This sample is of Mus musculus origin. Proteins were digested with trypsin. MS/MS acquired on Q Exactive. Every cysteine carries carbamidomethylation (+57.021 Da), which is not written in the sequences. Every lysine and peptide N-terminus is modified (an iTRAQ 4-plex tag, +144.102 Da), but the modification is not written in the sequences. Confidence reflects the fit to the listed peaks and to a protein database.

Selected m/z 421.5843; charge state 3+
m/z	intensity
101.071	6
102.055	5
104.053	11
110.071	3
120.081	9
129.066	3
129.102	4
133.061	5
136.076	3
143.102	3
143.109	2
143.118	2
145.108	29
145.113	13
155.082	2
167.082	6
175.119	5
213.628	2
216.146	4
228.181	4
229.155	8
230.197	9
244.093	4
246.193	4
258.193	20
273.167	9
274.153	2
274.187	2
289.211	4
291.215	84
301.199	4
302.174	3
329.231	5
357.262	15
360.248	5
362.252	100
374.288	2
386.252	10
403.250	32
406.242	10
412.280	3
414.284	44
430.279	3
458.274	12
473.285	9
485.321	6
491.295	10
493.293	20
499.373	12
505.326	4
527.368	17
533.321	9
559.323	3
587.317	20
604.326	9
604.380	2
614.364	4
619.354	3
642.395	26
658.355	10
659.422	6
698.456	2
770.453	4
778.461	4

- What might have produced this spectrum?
  IVGLDQMAK
Probability correct: 99%

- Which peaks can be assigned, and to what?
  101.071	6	imm Q
102.055	5	unassigned
104.053	11	imm M
110.071	3	unassigned
120.081	9	unassigned
129.066	3	unassigned
129.102	4	unassigned
133.061	5	unassigned
136.076	3	unassigned
143.102	3	unassigned
143.109	2	unassigned
143.118	2	unassigned
145.108	29	whole tag
145.113	13	unassigned
155.082	2	unassigned
167.082	6	unassigned
175.119	5	unassigned
213.628	2	unassigned
216.146	4	unassigned
228.181	4	unassigned
229.155	8	unassigned
230.197	9	a1
244.093	4	internal DQ
246.193	4	unassigned
258.193	20	b1
273.167	9	unassigned
274.153	2	unassigned
274.187	2	y1-NH3
289.211	4	unassigned
291.215	84	y1
301.199	4	unassigned
302.174	3	unassigned
329.231	5	unassigned
357.262	15	b2
360.248	5	unassigned
362.252	100	y2
374.288	2	unassigned
386.252	10	unassigned
403.250	32	unassigned
406.242	10	unassigned
412.280	3	unassigned
414.284	44	b3
430.279	3	unassigned
458.274	12	unassigned
473.285	9	unassigned
485.321	6	unassigned
491.295	10	unassigned
493.293	20	y3
499.373	12	a4
505.326	4	unassigned
527.368	17	b4
533.321	9	unassigned
559.323	3	unassigned
587.317	20	unassigned
604.326	9	y4-NH3
604.380	2	unassigned
614.364	4	unassigned
619.354	3	unassigned
642.395	26	b5
658.355	10	unassigned
659.422	6	unassigned
698.456	2	unassigned
770.453	4	b6
778.461	4	unassigned

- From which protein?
  Myosin-11 (Myh11, O08638), residues 625 to 633.

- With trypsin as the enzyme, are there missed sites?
  None present.

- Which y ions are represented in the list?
  y1, y2 and y3.

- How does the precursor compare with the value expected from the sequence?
  Calculation gives m/z 421.5842, hence an error of +0.2 ppm.